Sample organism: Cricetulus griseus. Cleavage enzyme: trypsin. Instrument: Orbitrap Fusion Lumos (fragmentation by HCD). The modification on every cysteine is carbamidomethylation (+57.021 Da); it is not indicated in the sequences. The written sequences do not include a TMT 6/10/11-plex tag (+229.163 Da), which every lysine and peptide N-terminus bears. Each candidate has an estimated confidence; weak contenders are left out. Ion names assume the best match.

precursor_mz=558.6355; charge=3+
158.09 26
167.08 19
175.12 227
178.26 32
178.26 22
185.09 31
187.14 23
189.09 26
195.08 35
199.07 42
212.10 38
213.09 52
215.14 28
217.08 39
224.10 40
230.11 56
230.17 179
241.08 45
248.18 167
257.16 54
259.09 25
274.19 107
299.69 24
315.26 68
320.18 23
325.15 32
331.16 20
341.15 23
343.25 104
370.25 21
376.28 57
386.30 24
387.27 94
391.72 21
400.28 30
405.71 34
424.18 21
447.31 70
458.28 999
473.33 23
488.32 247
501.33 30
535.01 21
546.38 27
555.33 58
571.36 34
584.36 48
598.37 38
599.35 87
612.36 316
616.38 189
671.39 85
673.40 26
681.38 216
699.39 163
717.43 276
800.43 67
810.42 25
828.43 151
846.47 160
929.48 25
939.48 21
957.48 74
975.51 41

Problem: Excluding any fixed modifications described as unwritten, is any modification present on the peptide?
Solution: No modification to report.

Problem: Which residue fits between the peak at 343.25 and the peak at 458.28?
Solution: A residue mass of 115.03, that of aspartate (D), matches the observed gap of 115.03.

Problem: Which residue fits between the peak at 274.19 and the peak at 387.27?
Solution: It works out to 113.08, which fits leucine or isoleucine (L/I) (residue mass 113.08).

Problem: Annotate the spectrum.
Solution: {"175.12": "y1", "274.19": "y2", "387.27": "y3", "488.32": "y4", "616.38": "y5", "717.43": "y6", "846.47": "y7", "975.51": "y8", "343.25": "b1", "458.28": "b2", "555.33": "b3", "612.36": "b4", "699.39": "b5", "828.43": "b6", "957.48": "b7", "158.09": "y1-NH3", "257.16": "y2-NH3", "370.25": "y3-NH3", "598.37": "y5-H2O", "599.35": "y5-NH3", "299.69": "y5-H2O^2+", "681.38": "b5-H2O", "810.42": "b6-H2O", "315.26": "a1", "584.36": "a4", "671.39": "a5", "800.43": "a6", "929.48": "a7", "185.09": "internal-DP-CO", "187.14": "internal-TL-CO", "189.09": "internal-SE-CO", "199.07": "internal-SE-H2O", "212.10": "internal-TQ-H2O", "213.09": "internal-DP", "215.14": "internal-TL", "217.08": "internal-SE", "230.11": "internal-TQ", "241.08": "internal-EE-H2O", "259.09": "internal-EE", "331.16": "internal-TQT", "230.17": "tag ion"}

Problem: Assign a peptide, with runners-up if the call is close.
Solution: LDPGSEETQTLVR
Confidence: confident
Alternatives: n/a

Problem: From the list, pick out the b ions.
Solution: b1, b2, b3, b4, b5, b6 and b7.

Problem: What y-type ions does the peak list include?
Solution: y1, y2, y3, y4, y5, y6, y7 and y8.